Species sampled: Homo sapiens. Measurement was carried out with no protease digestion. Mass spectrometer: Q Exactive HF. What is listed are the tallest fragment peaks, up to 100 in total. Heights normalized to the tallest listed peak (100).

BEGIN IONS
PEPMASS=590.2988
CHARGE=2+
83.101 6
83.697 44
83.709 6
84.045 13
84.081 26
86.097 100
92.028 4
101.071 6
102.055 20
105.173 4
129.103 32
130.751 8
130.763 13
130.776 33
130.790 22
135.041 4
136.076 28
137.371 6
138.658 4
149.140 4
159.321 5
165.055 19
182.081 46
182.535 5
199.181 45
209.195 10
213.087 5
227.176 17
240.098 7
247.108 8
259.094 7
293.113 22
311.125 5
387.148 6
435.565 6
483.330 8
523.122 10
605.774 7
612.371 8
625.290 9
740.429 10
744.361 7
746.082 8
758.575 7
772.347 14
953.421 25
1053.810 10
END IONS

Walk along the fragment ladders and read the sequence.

The 2+ precursor at m/z 590.2988 corresponds to a neutral mass of 1178.583 Da.

Reading from the C-terminal end, the y series starts at water plus a proton (19.018):
y1 182.081: +163.063 = Y
y2 311.125: +129.044 = E
y? 953.421: +642.296 = a gap (residues unknown)
How far from the last y ion to MH+? 226.17 = tentatively L/I + L/I

b series | from N-terminus | start H+ (1.007):
b2 227.176: +226.169 = tentatively L/I + L/I
b4 483.330: +256.154 = tentatively K + Q, order unknown
b5 612.371: +129.041 = E
b6 740.429: +128.058 = Q
Last b ion to MH+ minus water: 421.15 = a gap (residues unknown)

From b 740.429, y 311.125 and the neutral mass: 129.04 = E

The steps fix <226.169><256.154>EQEEY, where a mass stands for residues that they leave open.

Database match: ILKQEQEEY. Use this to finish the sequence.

Gap 226.169 -> IL (226.168)
Gap 256.154 -> KQ (256.154)
Its calculated mass is 1178.582 Da, and the precursor gives 1178.583.

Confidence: 99%
Marked peaks: 86.097 is Imm-L/I | 182.081 is y1 | 199.181 is a2 | 136.076 is Imm-Y | 84.081 is Imm-K-17 | 953.421 is y7 | 293.113 is y2-18 | 102.055 is Imm-E | 227.176 is b2 | 84.045 is Imm-E-18 | 740.429 is b6 | 612.371 is b5 | 483.330 is b4 | 259.094 is int. EE | 101.071 is Imm-Q | 387.148 is int. EQE | 311.125 is y2